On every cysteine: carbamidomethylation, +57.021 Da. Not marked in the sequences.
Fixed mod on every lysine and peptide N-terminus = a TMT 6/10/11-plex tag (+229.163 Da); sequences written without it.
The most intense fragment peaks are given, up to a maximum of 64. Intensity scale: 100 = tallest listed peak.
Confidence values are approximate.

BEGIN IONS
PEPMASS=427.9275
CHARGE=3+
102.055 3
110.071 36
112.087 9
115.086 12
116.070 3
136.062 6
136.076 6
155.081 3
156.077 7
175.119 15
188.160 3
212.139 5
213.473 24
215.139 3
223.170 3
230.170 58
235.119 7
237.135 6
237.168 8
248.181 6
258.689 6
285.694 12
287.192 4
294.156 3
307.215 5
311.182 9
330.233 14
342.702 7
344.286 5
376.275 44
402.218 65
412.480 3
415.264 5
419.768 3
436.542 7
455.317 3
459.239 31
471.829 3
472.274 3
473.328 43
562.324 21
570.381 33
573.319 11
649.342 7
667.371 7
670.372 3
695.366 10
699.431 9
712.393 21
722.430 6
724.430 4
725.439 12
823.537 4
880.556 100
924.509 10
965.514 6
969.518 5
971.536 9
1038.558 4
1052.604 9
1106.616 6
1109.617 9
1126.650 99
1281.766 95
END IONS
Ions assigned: y1 376.275, y2 473.328, y2²⁺ 237.168, y3 570.381, y3²⁺ 285.694, y5 823.537, y6 880.556, b1 287.192, b2 402.218, b3 459.239, b5 712.393, y2-H2O 455.317, b5-NH3 695.366, p 1281.766, GPR internal 311.182, R-NH3 immonium 112.087, cleaved tag 230.170
Candidates, best first:
1) GDGPRPPK - 0.99
Modified residues: only the fixed ones | Theoretical neutral mass: 1280.7607 Da | Precursor mass error: +0.0 ppm | Explained intensity: 55% | Backbone bonds with an ion: 6 of 7 | Source protein: ATP-dependent RNA helicase A (DHX9, Q08211) | Organism: Homo sapiens | Observed mass: 1280.761 Da | Termini: one end was not made by the enzyme | Order not fixed by the main ion series: P4-R5

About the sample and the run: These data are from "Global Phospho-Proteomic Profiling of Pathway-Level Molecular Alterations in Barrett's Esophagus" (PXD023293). The sample was sourced from Homo sapiens. Sample conditions: material: esophageal biopsy; multiplexed: Barrett's esophagus, paired adjacent normal and non-Barrett's control biopsies. Digest: trypsin. For these measurements the instrument was Q Exactive HF-X. Multiply charged fragments may be listed at their singly charged m/z, since the data were charge-deconvoluted.